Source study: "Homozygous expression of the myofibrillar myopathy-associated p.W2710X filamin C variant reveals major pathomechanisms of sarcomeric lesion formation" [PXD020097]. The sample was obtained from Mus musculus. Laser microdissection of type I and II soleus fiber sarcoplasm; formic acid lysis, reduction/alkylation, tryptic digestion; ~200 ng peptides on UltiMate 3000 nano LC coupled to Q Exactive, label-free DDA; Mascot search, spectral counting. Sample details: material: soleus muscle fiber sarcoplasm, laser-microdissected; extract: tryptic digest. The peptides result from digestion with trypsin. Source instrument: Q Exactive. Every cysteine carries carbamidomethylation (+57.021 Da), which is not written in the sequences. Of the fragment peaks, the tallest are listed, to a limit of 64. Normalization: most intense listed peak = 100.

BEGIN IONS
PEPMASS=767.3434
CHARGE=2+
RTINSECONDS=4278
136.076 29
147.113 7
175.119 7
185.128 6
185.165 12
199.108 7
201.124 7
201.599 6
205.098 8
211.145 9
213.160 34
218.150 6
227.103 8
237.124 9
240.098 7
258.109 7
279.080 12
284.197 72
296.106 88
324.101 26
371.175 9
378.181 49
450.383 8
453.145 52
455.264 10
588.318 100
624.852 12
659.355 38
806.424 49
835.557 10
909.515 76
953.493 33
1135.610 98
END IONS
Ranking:
1. CYEQFFAPICAK: 99%
Bond coverage: 9 of 11 | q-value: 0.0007 | From protein: LIM domain-binding protein 3 (Ldb3, Q9JKS4) | Location: 597-608 | Species: Mus musculus | Order not fixed by the main ion series: C1-Y2, P8-I9
Annotation: 136.076 -> Y immonium, 147.113 -> y1, 201.124 -> y2-NH3, 211.145 -> int. PI, 218.150 -> y2, 240.098 -> int. EQ-H2O, 258.109 -> int. EQ, 296.106 -> a2, 324.101 -> b2, 371.175 -> int. PIC, 378.181 -> y3, 453.145 -> b3, 588.318 -> y5, 659.355 -> y6, 806.424 -> y7, 953.493 -> y8